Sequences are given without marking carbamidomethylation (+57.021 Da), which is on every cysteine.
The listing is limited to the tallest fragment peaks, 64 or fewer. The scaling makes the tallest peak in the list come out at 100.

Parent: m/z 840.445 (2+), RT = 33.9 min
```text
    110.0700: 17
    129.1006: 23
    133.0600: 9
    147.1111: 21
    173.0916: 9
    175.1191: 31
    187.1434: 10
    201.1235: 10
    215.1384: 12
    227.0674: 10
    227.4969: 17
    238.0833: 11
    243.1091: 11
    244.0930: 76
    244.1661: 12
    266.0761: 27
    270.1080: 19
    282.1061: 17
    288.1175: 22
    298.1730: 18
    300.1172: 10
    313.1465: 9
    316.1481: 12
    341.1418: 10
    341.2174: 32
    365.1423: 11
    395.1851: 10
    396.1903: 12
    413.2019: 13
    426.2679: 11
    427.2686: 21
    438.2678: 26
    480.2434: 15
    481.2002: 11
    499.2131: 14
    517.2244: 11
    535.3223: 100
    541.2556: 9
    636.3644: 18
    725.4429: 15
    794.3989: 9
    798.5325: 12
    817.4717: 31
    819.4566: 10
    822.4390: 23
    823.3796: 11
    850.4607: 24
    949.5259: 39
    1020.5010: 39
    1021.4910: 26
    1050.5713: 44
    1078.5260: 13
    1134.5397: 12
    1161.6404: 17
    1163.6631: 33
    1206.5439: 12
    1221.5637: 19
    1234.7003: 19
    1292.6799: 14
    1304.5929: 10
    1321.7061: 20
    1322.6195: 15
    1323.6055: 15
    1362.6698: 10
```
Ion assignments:
- y(1) +K, 147.1111
- y(2) +P, 244.1661
- y(3) +P, 341.2174
- y(4) +P, 438.2678
- y(5) +P, 535.3223
- y(6) +T, 636.3644
- y(8) +DV, 850.4607
- y(9) +V, 949.5259
- y(10) +T, 1050.5713
- y(11) +L, 1163.6631
- y(12) +A, 1234.7003
- b(3) +ADT, 288.1175
- b(6) +ASA, 517.2244
- y(1)-18, 129.1006
- b(3)-18, 270.1080
- b(4)-18, 341.1418
- b(6)-18, 499.2131
- internal VTP, 298.1730
- internal TVD, 316.1481
- internal DVTP, 413.2019
Peptide matches:
1. ADTASALTVDVTPPPPK (0.99)
PTMs: none
Calculated monoisotopic mass: 1678.8778 Da
Matched intensity: 41%
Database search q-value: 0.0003
Protein: Golgi reassembly stacking protein 2 (GORASP2, A0A3Q1MS08)
Organism: Bos taurus
Residues the ladder does not order: A1-T3, A4-S5, D10-V11

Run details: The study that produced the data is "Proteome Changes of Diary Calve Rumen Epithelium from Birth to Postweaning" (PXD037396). The specimen is from Bos taurus. Sample conditions: strain: Holstein; material: rumen epithelium. The proteins underwent trypsin digestion. Fragmentation was carried out by HCD, with Q Exactive HF as the instrument.